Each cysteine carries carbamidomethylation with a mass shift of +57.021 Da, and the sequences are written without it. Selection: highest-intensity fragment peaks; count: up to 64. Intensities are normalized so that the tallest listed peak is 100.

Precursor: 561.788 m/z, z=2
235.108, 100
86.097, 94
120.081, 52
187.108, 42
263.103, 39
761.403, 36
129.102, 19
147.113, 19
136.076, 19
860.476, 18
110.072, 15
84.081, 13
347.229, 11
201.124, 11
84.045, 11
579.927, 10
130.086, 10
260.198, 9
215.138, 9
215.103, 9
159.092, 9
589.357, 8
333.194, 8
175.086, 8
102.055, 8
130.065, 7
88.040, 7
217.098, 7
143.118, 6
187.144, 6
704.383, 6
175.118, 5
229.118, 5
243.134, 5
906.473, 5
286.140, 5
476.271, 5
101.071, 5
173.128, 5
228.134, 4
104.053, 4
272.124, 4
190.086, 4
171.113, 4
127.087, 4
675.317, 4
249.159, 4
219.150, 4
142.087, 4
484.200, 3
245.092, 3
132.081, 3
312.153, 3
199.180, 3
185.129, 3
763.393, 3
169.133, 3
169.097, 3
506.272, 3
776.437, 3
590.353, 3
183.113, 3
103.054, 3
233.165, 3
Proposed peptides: {"DFVGDIESLK": "firm"}
Mods: none; Calculated mass: 1121.5605 Da; Bonds covered: 8 of 9; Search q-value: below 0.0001; Measured neutral mass: 1121.561 Da
Assignments:
235.108, 100 a2+
86.097, 94 imm(L/I)
120.081, 52 imm(F)
187.108, 42 ?
263.103, 39 b2+
761.403, 36 y7+
129.102, 19 y1-H2O+
147.113, 19 y1+
136.076, 19 ?
860.476, 18 y8+
110.072, 15 ?
84.081, 13 imm(K-NH3)
347.229, 11 y3+
201.124, 11 int. SL
84.045, 11 imm(E-H2O)
579.927, 10 ?
130.086, 10 y1-NH3+
260.198, 9 y2+
215.138, 9 int. IE-CO
215.103, 9 ?
159.092, 9 ?
589.357, 8 y5+
333.194, 8 ?
175.086, 8 ?
102.055, 8 imm(E)
130.065, 7 ?
88.040, 7 a1+
217.098, 7 ?
143.118, 6 ?
187.144, 6 ?
704.383, 6 y6+
175.118, 5 ?
229.118, 5 int. DI
243.134, 5 int. IE
906.473, 5 ?
286.140, 5 int. GDI
476.271, 5 y4+
101.071, 5 ?
173.128, 5 int. SL-CO
228.134, 4 ?
104.053, 4 ?
272.124, 4 int. VGD
190.086, 4 ?
171.113, 4 ?
127.087, 4 ?
675.317, 4 ?
249.159, 4 ?
219.150, 4 ?
142.087, 4 ?
484.200, 3 ?
245.092, 3 b2-H2O+
132.081, 3 ?
312.153, 3 ?
199.180, 3 ?
185.129, 3 ?
763.393, 3 ?
169.133, 3 ?
169.097, 3 ?
506.272, 3 ?
776.437, 3 ?
590.353, 3 ?
183.113, 3 int. SL-H2O
103.054, 3 ?
233.165, 3 ?

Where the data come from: Proteins were subjected to digestion with trypsin. The fragmentation method was HCD.